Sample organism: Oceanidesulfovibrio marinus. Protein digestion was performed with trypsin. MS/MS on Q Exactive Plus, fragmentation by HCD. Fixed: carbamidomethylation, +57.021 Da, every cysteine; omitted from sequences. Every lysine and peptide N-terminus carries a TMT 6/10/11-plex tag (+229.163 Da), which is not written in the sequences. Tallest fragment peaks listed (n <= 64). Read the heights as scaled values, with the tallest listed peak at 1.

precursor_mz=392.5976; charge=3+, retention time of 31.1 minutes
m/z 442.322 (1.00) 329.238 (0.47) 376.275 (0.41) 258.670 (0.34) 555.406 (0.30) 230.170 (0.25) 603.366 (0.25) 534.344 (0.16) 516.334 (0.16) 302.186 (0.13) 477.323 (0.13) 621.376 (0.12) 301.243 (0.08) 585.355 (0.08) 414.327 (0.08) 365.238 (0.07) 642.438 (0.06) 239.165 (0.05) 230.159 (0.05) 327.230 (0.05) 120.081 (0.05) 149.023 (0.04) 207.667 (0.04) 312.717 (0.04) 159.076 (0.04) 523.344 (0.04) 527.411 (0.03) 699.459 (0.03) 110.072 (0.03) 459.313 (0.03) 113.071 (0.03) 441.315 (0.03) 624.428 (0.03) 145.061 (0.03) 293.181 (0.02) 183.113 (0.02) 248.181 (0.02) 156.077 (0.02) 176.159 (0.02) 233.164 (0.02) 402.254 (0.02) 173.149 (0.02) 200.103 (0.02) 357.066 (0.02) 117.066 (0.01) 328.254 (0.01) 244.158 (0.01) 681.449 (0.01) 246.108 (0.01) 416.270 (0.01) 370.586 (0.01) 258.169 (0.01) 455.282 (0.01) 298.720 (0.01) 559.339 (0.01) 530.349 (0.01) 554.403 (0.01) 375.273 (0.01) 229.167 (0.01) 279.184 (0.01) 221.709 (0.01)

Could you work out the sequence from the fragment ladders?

Given a precursor m/z of 392.5976 and a charge of 3+, the neutral mass equals 1174.771 Da.

We read the y series from the C-terminus, starting from water plus a proton (19.018):
y1 376.275: +357.257 = K(+229.16)
y2 477.323: +101.048 = T
y3 534.344: +57.021 = G
y4 621.376: +87.032 = S
MH+ exceeds the last y ion by 554.40, corresponding to a gap, left open

Stepping through the b ions from the N-terminus, beginning from a proton (1.007):
b1 329.238: +328.231 = V with the terminal +229.16
b2 442.322: +113.084 = L/I
b3 555.406: +113.084 = L/I
b4 642.438: +87.032 = S
b5 699.459: +57.021 = G
Whole peptide (MH+, less water) minus the last b ion: 458.31 = a gap that fits K(+229.16) + T (order open)

With a calculated mass of 1174.769 Da, VILSGTK is the matched peptide. Caveat: nothing in these steps tells L from I.

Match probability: 99%
Annotation: internal-SG-CO 117.066, internal-SG 145.061, internal-GT 159.076, y2-H2O^2 230.159, tag ion 230.170, y2^2 239.165, internal-SGT 246.108, y3-H2O^2 258.670, a1 301.243, y4-H2O^2 302.186, b1 329.238, y1 376.275, a2 414.327, b2 442.322, y2-H2O 459.313, y2 477.323, y3-H2O 516.334, a3 527.411, y3 534.344, b3 555.406, y4-H2O 603.366, y4 621.376, b4-H2O 624.428, b4 642.438, b5-H2O 681.449, b5 699.459